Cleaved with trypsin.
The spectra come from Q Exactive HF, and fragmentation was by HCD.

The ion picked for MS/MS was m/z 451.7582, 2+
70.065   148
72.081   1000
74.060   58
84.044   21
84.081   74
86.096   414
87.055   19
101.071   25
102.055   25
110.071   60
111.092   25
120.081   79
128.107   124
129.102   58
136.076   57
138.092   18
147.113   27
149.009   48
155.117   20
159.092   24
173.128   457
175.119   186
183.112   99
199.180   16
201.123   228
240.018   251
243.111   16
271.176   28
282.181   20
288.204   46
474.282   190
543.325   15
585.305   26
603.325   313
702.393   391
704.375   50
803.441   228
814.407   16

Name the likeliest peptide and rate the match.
{"VTVEWLR": "almost certain"}

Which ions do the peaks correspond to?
{"V immonium": 72.081, "a2": 173.128, "L/I immonium": 86.096, "y5": 702.393, "y4": 603.325, "y6": 803.441, "b2": 201.123, "y3": 474.282, "y1": 175.119, "b2-H2O": 183.112, "T immonium": 74.060, "y2": 288.204, "y2-NH3": 271.176, "E immonium": 102.055, "W immonium": 159.092, "E-H2O immonium": 84.044, "b3-H2O": 282.181}

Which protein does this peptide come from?
Left-right determination factor 1 (LEFTY1, O75610), residues 145 to 151; it is shared, with other genes numbering 1.

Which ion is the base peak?
Assignment for m/z 72.081: V immonium, i.e. the immonium ion of valine.

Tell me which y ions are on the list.
y1, y2, y3, y4, y5 and y6.

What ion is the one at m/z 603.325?
The peak at m/z 603.325 is y4: the last 4 residues (EWLR), charge 1+.